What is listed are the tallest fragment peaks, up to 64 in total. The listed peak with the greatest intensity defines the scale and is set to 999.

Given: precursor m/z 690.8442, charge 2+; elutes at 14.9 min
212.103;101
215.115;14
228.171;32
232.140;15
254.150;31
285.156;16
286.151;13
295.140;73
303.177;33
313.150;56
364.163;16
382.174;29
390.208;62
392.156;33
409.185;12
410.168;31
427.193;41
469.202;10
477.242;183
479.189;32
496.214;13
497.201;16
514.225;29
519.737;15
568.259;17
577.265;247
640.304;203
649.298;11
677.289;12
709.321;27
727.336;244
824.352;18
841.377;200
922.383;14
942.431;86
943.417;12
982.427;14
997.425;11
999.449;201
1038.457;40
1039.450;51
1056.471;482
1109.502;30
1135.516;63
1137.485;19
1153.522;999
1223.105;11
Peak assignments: 212.103 = internal PGG; 215.115 = y2-NH3; 228.171 = b2; 232.140 = y2; 286.151 = y3-NH3; 303.177 = y3; 313.150 = internal PGGT; 390.208 = y4; 427.193 = internal PGGTN; 477.242 = y5; 514.225 = internal PGGTNS; 519.737 = y11-H2O 2+; 568.259 = y12-H2O 2+; 577.265 = y12 2+; 640.304 = y6; 709.321 = y7-H2O; 727.336 = y7; 824.352 = y8-NH3; 841.377 = y8; 942.431 = y9; 982.427 = y10-NH3; 999.449 = y10; 1038.457 = y11-H2O; 1039.450 = y11-NH3; 1056.471 = y11; 1135.516 = y12-H2O; 1153.522 = y12
First choice: VKPGGTNSYSSAGR (confident)
Elemental formula: C57H93N19O21
Precursor error: -4.0 ppm
Bonds covered: 11 of 13
Protein: Cyclophilin (LMXM_16_1200, E9AQT1)
Position in protein: 144-157
Organism: Leishmania mexicana

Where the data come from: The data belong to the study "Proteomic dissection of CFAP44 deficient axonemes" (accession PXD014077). Sample source (organism): Leishmania mexicana MHOM/GT/2001/U1103. The sample: strain: MHOM/GT/2001/U1103 Cas9 T7; material: flagellar skeletons (axonemes) of promastigotes; genotype: parental (Cas9 T7); extract: detergent- and salt-insoluble flagellar skeleton fraction. The sample was digested using trypsin. Spectra from Q Exactive, fragmentation method HCD.